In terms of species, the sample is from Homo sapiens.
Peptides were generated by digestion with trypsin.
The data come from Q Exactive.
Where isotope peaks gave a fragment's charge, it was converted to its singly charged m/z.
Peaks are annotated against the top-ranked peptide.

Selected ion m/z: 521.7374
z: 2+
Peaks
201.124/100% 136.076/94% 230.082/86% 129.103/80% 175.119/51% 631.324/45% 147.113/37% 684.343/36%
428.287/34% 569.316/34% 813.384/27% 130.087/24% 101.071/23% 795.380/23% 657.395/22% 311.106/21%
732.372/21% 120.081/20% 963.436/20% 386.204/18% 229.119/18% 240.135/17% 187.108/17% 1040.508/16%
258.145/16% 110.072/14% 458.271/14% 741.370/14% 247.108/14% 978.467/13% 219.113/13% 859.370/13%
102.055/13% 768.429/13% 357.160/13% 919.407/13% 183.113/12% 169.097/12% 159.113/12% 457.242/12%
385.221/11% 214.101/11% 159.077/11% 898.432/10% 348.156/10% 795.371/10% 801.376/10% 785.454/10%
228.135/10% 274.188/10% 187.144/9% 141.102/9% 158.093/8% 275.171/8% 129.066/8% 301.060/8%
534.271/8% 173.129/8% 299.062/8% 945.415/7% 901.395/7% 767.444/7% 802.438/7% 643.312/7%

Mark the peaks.
Imm-Q: 101.071
y1-H2O+: 129.103
y1-NH3+: 130.087
Imm-Y: 136.076
y1+: 147.113
b2-CH4SO+: 247.108
y2-NH3+: 258.145
y2+: 275.171
b2+: 311.106
b3-CH4SO+: 348.156
int(PMQ): 357.160
y3-H2O+: 385.221
y3-NH3+: 386.204
y4+: 534.271
y5+: 631.324
y6+: 732.372

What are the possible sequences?
YM(ox)TPMQQK, very high, 99%

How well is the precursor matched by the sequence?
Using the theoretical m/z of 521.7384, one obtains an error of -2.0 ppm.

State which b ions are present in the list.
b2.

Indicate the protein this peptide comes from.
Protein polybromo-1 (PBRM1, Q86U86), residues 654 to 661.